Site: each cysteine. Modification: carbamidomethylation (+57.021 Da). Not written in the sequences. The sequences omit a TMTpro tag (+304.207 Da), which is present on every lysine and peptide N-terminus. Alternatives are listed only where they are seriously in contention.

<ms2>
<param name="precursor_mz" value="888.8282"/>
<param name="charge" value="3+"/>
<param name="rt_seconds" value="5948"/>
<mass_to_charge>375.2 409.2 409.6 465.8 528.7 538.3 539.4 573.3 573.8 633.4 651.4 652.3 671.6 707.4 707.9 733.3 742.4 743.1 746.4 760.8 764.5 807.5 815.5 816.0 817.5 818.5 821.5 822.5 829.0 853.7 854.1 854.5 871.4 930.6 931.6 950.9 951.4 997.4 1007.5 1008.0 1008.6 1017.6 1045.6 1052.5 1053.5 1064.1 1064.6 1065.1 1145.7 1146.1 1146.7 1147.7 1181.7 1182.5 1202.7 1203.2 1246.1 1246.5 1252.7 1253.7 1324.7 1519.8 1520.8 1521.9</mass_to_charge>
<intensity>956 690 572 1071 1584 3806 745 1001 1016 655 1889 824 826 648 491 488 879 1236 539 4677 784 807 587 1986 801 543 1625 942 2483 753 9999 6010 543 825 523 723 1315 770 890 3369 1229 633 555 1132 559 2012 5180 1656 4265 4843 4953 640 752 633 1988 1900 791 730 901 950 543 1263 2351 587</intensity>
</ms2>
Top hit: AVASLALSGAPVAAECAGLLYLSR
Conf.: almost certain, 99%
Next best: none
Modified residues: only the fixed ones; Calculated mass: 2663.4641 Da; Precursor mass error: -0.5 ppm; Share of listed intensity explained: 42%; Taxon: Streptomyces formicae; Observed mass: 2663.463 Da
Labelled peaks: 375.2 [y3] | 465.8 [b7(2+)] | 538.3 [y4] | 539.4 [y4 isotope] | 651.4 [y5] | 652.3 [y5 isotope] | 671.6 [b12(2+)] | 742.4 [b14(2+)] | 760.8 [y14(2+)] | 764.5 [y6] | 815.5 [y16-H2O(2+)] | 817.5 [b6] | 818.5 [b6 isotope] | 821.5 [y7] | 822.5 [y7 isotope] | 930.6 [b7] | 931.6 [b7 isotope] | 1008.0 [b19(2+)] | 1017.6 [b8] | 1052.5 [y9] | 1053.5 [y9 isotope] | 1064.6 [b20(2+)] | 1145.7 [b10 or b21(2+)] | 1181.7 [y10] | 1182.5 [y10 isotope] | 1202.7 [b22(2+)] | 1252.7 [y11] | 1519.8 [y14]

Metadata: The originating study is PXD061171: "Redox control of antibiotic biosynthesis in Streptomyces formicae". This sample is of Streptomyces formicae origin. Experimental condition: material: whole-cell biomass; medium: SFM agar; time: 5 days growth. enzyme=trypsin. The instrument in this experiment was Orbitrap Eclipse; ions were fragmented by CID. Fragment masses are of low resolution, good to about 0.5 m/z.